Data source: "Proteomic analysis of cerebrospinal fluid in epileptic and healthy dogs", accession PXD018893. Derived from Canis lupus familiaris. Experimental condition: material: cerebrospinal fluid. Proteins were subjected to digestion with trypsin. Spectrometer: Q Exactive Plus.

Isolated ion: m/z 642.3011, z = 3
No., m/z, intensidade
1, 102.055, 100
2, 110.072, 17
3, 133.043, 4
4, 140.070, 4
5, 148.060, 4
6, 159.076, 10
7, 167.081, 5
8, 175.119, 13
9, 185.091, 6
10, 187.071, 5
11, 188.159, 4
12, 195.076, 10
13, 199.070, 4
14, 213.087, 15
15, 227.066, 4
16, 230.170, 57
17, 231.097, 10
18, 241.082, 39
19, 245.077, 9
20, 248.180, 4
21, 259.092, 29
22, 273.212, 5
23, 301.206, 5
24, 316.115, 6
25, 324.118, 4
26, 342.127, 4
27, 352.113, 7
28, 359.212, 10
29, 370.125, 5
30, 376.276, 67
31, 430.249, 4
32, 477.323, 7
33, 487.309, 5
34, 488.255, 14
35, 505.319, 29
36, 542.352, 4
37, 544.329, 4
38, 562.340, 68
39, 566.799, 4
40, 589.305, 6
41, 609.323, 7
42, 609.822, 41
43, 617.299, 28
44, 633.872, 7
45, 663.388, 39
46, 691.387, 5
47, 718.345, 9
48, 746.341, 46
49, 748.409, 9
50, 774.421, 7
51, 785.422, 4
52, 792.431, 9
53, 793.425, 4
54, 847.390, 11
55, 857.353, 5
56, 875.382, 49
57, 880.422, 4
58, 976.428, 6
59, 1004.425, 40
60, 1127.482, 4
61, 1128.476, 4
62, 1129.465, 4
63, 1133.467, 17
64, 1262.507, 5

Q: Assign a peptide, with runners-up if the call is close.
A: (+229.16)-EEEEEEEETGEK(+229.16) (prob. 99%)

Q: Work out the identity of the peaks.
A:
immonium E 102.055
internal TG 159.076
internal GE 187.071
internal ET-H2O 213.087
cleaved tag 230.170
internal ET 231.097
internal EE-H2O 241.082
internal EE 259.092
b1 359.212
y1 376.276
y2-H2O 487.309
b2 488.255
y2 505.319
y3-H2O 544.329
y3 562.340
a3 589.305
b3 617.299
y4 663.388
a4 718.345
b4 746.341
y5-H2O 774.421
y5 792.431
a5 847.390
b5 875.382
a6 976.428
b6 1004.425
b7 1133.467
b8 1262.507

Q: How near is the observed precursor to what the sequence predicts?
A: The theoretical m/z is 642.3019, which gives an error of -1.2 ppm.

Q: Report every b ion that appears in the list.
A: b1, b2, b3, b4, b5, b6, b7 and b8.